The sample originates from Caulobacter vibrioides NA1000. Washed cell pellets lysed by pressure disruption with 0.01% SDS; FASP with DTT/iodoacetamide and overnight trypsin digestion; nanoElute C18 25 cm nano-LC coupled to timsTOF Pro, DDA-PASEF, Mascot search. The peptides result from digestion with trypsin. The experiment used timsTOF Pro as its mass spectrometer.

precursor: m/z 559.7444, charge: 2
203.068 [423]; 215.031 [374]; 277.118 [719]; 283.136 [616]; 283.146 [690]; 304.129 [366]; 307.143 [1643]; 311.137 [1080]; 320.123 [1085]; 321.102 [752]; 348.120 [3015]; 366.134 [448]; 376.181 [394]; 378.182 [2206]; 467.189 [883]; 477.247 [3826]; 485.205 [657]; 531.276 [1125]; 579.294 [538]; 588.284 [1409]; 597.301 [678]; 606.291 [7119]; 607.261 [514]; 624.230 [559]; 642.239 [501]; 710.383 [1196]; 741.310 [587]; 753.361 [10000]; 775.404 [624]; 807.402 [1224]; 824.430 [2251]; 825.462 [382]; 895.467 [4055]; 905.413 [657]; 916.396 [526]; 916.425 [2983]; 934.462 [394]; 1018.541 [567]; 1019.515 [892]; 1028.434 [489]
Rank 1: N[+0.9840]SYFEVAC[+57.0215]K
Estimated probability: 0.99
Mass error: -0.7 ppm
Matched intensity: 64%
Backbone bonds with an ion: 6 of 8
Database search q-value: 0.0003
From protein: Uncharacterized protein (CCNA_00398, A0A0H3C6R0)
Residues: 159-167
Fragment assignments:
203.068 [423] "b2"; 215.031 [374] "n/a"; 277.118 [719] "internal FE"; 283.136 [616] "n/a"; 283.146 [690] "internal YF-CO"; 304.129 [366] "n/a"; 307.143 [1643] "y2"; 311.137 [1080] "internal YF"; 320.123 [1085] "n/a"; 321.102 [752] "n/a"; 348.120 [3015] "b3-H2O"; 366.134 [448] "b3"; 376.181 [394] "n/a"; 378.182 [2206] "y3"; 467.189 [883] "n/a"; 477.247 [3826] "y4"; 485.205 [657] "n/a"; 531.276 [1125] "n/a"; 579.294 [538] "n/a"; 588.284 [1409] "y5-H2O"; 597.301 [678] "n/a"; 606.291 [7119] "y5"; 607.261 [514] "n/a"; 624.230 [559] "b5-H2O"; 642.239 [501] "b5"; 710.383 [1196] "n/a"; 741.310 [587] "b6"; 753.361 [10000] "y6"; 775.404 [624] "n/a"; 807.402 [1224] "n/a"; 824.430 [2251] "n/a"; 825.462 [382] "n/a"; 895.467 [4055] "n/a"; 905.413 [657] "n/a"; 916.396 [526] "n/a"; 916.425 [2983] "y7"; 934.462 [394] "n/a"; 1018.541 [567] "n/a"; 1019.515 [892] "n/a"; 1028.434 [489] "n/a"